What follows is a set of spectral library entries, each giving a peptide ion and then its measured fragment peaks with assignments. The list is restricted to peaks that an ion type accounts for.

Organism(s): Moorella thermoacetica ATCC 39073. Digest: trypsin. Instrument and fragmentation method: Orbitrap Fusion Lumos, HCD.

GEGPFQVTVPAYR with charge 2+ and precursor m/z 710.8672
#1 706.389,100 y6
#2 506.274,76 y4
#3 805.458,75 y7
#4 933.517,42 y8
#5 136.076,27 Y immonium
#6 369.214,23 internal-TVPA
#7 605.344,21 y5
#8 175.119,18 y1
#9 373.185,14 internal-PFQ
#10 120.081,13 F immonium
#11 489.246,11 y4-NH3
#12 430.209,8 internal-GPFQ
#13 244.093,7 b3
#14 589.321,7 y10(2+)
How sure: firm, 99%

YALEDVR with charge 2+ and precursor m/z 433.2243
#1 136.076,100 Y immonium
#2 207.113,60 a2
#3 175.119,48 y1
#4 274.188,43 y2
#5 631.343,41 y5
#6 235.108,41 b2
#7 389.215,28 y3
#8 702.382,25 y6
#9 158.092,9 y1-NH3
How sure: firm, 99%

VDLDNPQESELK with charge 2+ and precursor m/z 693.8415
#1 830.426,100 y7
#2 215.103,39 b2
#3 1059.498,31 y9
#4 944.471,26 y8
#5 476.272,26 y4
#6 201.123,25 internal-DL-CO
#7 229.118,21 internal-DL
#8 187.108,21 a2
#9 147.113,19 y1
#10 355.162,19 internal-PQE
#11 260.197,18 y2
#12 605.313,17 y5
#13 129.103,16 y1-H2O
#14 415.717,14 y7(2+)
#15 226.119,14 internal-PQ
#16 1172.583,14 y10
#17 344.147,13 internal-DLD
#18 443.213,12 b4
#19 1288.606,11 y11+i
#20 571.235,11 internal-PQESE
#21 733.375,11 y6
#22 130.086,10 y1-NH3
#23 684.323,10 internal-PQESEL
#24 343.161,8 internal-LDN
#25 230.076,7 internal-DN
#26 1287.605,7 y11
#27 812.416,7 y7-H2O
#28 442.195,7 internal-PQES
#29 716.345,7 y6-NH3
#30 328.186,6 b3
#31 587.300,6 y5-H2O
#32 389.238,5 y3
How sure: firm, 99%